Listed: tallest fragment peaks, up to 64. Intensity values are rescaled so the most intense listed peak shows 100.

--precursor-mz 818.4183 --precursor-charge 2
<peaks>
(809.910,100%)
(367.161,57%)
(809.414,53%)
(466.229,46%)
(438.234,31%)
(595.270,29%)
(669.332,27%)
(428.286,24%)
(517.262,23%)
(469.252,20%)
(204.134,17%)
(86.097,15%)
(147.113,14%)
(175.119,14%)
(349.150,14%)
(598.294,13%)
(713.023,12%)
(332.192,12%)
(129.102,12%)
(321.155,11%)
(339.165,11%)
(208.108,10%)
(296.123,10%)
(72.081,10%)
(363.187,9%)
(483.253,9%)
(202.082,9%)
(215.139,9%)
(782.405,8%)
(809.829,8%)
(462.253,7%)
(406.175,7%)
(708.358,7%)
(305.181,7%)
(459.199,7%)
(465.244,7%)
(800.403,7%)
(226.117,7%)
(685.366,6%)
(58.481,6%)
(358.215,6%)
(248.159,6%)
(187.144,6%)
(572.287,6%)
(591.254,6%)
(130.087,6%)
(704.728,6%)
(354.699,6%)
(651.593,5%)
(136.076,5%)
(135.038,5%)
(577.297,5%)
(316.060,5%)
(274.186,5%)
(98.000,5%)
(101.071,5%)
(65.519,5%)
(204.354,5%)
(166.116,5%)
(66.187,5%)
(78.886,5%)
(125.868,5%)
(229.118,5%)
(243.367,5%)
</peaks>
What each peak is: 147.113 y1, 204.134 y2, 332.192 y3, 469.252 y4, 598.294 y5, 669.332 y6, 782.405 y7, 577.297 y10²⁺, 226.117 b2, 483.253 b5, 129.102 y1-H2O, 130.087 y1-NH3, 208.108 b2-H2O, 296.123 b3-NH3, 367.161 b4-NH3, 465.244 b5-H2O, 466.229 b5-NH3, 595.270 b6-NH3, 708.358 b7-NH3, 101.071 a1, 809.414 prec-H2O²⁺, 809.910 prec-NH3²⁺, 229.118 int(VE), 72.081 V immonium, 86.097 L/I immonium
Assignment: QPSAVELEIAEHQGK
Certainty: 99%
Modified residues: none
Calculated mass: 1634.8264 Da
Mass error: -2.7 ppm
Share of listed intensity explained: 61%
Backbone bonds with an ion: 9 of 14
Protein: NAD(P)H:quinone oxidoreductase, type IV (CNAG_03948, J9VH22)
Species: Cryptococcus neoformans
Residues whose order the peaks leave open: Q1-P2, S3-V5, E6-E8

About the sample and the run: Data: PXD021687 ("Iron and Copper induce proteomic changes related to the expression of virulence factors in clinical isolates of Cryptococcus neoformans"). Sample from Cryptococcus neoformans VNI. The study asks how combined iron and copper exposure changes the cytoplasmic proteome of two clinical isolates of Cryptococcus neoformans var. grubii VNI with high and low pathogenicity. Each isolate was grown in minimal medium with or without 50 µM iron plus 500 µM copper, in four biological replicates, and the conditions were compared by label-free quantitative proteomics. Protein cleavage by trypsin. Acquired on Q Exactive HF.